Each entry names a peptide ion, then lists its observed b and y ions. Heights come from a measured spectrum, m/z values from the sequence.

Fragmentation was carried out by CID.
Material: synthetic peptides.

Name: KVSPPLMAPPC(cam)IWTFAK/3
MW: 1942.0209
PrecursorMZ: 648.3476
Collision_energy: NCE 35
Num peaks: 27
315.203 21 b(3)
365.218 10 y(3)
377.220 42 b(7)++
412.739 239 b(8)++
461.265 62 b(9)++
466.266 21 y(4)
509.308 10 b(5)
511.760 21 y(8)++
560.286 999 y(9)++
589.807 31 b(11)++
595.805 208 y(10)++
622.392 94 b(6)
661.325 10 y(11)++
739.388 31 b(13)++
753.433 156 b(7)
765.429 31 y(6)
766.394 21 y(13)++
789.912 21 b(14)++
814.920 62 y(14)++
824.470 697 b(8)
858.436 21 y(15)++
863.446 21 b(15)++
898.965 21 b(16)++
925.460 10 y(7)
1022.513 125 y(8)
1119.566 219 y(9)
1190.603 21 y(10)

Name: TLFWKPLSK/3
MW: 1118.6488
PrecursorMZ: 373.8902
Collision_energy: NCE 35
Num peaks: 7
215.139 110 b(2)
338.694 10 b(5)++
362.207 10 b(3)
379.732 20 y(6)++
444.282 30 y(4)
453.266 999 y(7)++
509.808 30 y(8)++

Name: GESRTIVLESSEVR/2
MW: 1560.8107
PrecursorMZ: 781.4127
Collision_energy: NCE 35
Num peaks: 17
274.187 100 y(2)
430.204 20 b(4)
577.294 110 y(5)
644.336 20 b(6)
688.381 999 y(12)++
706.337 40 y(6)
743.405 30 b(7)
819.421 70 y(7)
856.489 30 b(8)
918.489 70 y(8)
985.531 100 b(9)
1031.573 40 y(9)
1072.563 10 b(10)
1132.621 70 y(10)
1159.595 10 b(11)
1288.722 160 y(11)
1387.706 30 b(13)

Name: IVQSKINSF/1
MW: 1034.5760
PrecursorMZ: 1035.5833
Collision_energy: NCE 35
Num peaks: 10
341.218 150 b(3)
428.250 180 b(4)
556.345 410 b(5)
608.340 140 y(5)
669.429 999 b(6)
695.372 270 y(6)
783.472 569 b(7)
823.431 150 y(7)
870.504 559 b(8)
922.499 10 y(8)

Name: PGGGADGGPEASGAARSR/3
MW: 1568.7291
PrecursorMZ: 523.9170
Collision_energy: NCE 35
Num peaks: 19
155.081 10 b(2)
212.103 20 b(3)
269.124 20 b(4)
340.162 60 b(5)
388.212 90 y(8)++
455.188 150 b(6)
489.289 50 y(4)
501.260 80 y(10)++
512.210 90 b(7)
558.281 749 y(12)++
615.795 340 y(13)++
617.348 10 y(6)
651.313 110 y(14)++
654.800 10 b(16)++
679.824 140 y(15)++
698.316 10 b(17)++
708.335 350 y(16)++
736.845 999 y(17)++
795.327 30 b(10)

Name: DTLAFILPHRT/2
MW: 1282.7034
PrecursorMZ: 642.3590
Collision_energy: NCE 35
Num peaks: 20
276.167 40 y(2)
312.185 100 y(5)++
330.166 70 b(3)
401.203 120 b(4)
413.226 20 y(3)
442.261 20 y(7)++
477.780 50 y(8)++
504.779 20 b(9)++
510.278 999 y(4)
534.322 70 y(9)++
548.271 160 b(5)
582.830 270 b(10)++
584.846 50 y(10)++
623.362 410 y(5)
661.356 210 b(6)
736.446 320 y(6)
774.440 240 b(7)
883.515 350 y(7)
954.552 110 y(8)
1008.551 50 b(9)